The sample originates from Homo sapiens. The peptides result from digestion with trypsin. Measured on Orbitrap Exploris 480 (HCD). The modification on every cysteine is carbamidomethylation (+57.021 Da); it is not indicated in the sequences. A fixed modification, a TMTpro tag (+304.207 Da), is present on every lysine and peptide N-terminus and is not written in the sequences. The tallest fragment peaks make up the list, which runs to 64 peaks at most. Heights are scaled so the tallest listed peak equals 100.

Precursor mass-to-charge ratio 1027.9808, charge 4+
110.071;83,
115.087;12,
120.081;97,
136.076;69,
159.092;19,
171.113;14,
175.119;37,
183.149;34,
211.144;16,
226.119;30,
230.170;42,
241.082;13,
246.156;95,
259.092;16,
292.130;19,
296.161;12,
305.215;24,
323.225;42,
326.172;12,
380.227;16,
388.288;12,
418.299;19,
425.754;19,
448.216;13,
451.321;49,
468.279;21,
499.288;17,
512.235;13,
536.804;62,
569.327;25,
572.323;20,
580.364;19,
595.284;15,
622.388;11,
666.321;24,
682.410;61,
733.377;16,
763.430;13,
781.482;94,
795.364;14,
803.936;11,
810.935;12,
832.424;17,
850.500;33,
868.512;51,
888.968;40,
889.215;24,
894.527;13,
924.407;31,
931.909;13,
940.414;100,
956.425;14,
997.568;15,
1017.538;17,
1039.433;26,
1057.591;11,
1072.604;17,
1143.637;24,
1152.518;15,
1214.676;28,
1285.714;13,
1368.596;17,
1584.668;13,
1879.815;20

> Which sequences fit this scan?
1. YTLVSFGAAAGTGAEEEDGVPPTSESELDEEAFSDAR (firm)

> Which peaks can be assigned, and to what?
immonium F (120.081), immonium Y (136.076), y1 (175.119), internal EE-18 (241.082), y2 (246.156), internal EE (259.092), internal SFG (292.130), internal PPT (296.161), intact tag (305.215), y4 (448.216), b1 (468.279), internal PPTSE (512.235), b2 (569.327), y5 (595.284), y6 (666.321), b3 (682.410), b4 (781.482), y7 (795.364), b5-18 (850.500), b5 (868.512), y8 (924.407), y17-17^2 (931.909), y17^2 (940.414), b6-18 (997.568), y9 (1039.433), b7 (1072.604), b8 (1143.637), y10 (1152.518), b9 (1214.676), b10 (1285.714), y12 (1368.596), y14 (1584.668), y17 (1879.815)